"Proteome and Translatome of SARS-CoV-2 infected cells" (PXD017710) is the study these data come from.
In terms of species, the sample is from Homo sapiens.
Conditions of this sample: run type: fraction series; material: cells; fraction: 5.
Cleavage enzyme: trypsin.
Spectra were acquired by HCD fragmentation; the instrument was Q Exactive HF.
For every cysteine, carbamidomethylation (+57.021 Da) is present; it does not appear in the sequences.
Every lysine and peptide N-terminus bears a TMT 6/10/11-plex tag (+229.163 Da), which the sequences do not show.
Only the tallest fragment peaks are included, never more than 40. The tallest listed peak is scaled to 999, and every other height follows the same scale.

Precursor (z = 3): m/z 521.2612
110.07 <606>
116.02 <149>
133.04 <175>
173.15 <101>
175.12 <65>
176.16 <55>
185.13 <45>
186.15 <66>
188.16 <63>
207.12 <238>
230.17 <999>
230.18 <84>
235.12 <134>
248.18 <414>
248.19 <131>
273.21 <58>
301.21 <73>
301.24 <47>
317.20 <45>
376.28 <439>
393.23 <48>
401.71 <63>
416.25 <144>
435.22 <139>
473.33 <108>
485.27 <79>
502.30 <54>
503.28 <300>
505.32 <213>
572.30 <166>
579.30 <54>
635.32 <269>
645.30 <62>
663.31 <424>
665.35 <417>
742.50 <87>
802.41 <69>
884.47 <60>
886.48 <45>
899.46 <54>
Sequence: WSCPHCEK
Confidence: confident, 99%
Modified residues: only the fixed ones; Intensity explained: 68%; Backbone bonds with an ion: 7 of 7; Residues whose order the peaks leave open: none
Explained peaks:
110.07 <606> Imm-H
116.02 <149> ?
133.04 <175> Imm-C(cam)
173.15 <101> ?
175.12 <65> ?
176.16 <55> ?
185.13 <45> ?
186.15 <66> ?
188.16 <63> ?
207.12 <238> PH-CO internal
230.17 <999> whole tag
230.18 <84> ?
235.12 <134> PH internal
248.18 <414> ?
248.19 <131> ?
273.21 <58> ?
301.21 <73> ?
301.24 <47> ?
317.20 <45> ?
376.28 <439> y1
393.23 <48> ?
401.71 <63> y4²⁺
416.25 <144> b1
435.22 <139> ?
473.33 <108> ?
485.27 <79> b2-H2O
502.30 <54> ?
503.28 <300> b2
505.32 <213> y2
572.30 <166> ?
579.30 <54> ?
635.32 <269> a3
645.30 <62> b3-H2O
663.31 <424> b3
665.35 <417> y3
742.50 <87> ?
802.41 <69> y4
884.47 <60> ?
886.48 <45> ?
899.46 <54> y5